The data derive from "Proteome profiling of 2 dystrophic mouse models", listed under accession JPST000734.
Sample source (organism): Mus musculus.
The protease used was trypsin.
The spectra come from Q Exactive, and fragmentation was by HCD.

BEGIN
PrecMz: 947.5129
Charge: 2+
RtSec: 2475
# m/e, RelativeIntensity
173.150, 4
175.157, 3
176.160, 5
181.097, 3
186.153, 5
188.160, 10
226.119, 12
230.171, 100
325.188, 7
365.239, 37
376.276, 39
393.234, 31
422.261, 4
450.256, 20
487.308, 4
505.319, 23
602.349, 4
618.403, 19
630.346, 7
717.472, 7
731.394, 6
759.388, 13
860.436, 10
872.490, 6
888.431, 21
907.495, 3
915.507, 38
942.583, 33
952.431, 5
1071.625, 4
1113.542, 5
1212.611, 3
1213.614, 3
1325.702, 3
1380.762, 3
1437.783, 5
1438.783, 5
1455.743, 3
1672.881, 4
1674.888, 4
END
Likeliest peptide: [TMT6plex]-YGPM[Oxidation]EEPQVIEK[TMT6plex]
Probability correct: 90%
Chemical formula: C79[13C]8H138N16[15N]2O26S
Calculated mass: 1892.9959 Da
Error: +8.1 ppm
Explained intensity: 87%
Cleavages seen: 8 of 11
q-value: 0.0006
Protein: Phospholipid hydroperoxide glutathione peroxidase GPX4 (Gpx4, O70325)
Residues: 180-191
Organism: Mus musculus
Measured neutral mass: 1893.011 Da
Order taken from the database: P3-E5, P7-Q8
Assigned peaks:
- 226.119: internal PQ
- 230.171: tag ion
- 325.188: internal PQV
- 365.239: a1
- 376.276: y1
- 393.234: b1
- 422.261: a2
- 450.256: b2
- 487.308: y2-H2O
- 505.319: y2
- 618.403: y3
- 630.346: b4-CH4SO
- 717.472: y4
- 759.388: b5-CH4SO
- 888.431: b6-CH4SO
- 915.507: p-CH4SO^2
- 942.583: y6
- 952.431: b6
- 1071.625: y7
- 1113.542: b8-CH4SO
- 1212.611: b9-CH4SO
- 1213.614: b9-CH4SO M+1
- 1325.702: b10-CH4SO
- 1380.762: y10-CH4SO
- 1437.783: y11-CH4SO
- 1438.783: y11-CH4SO M+1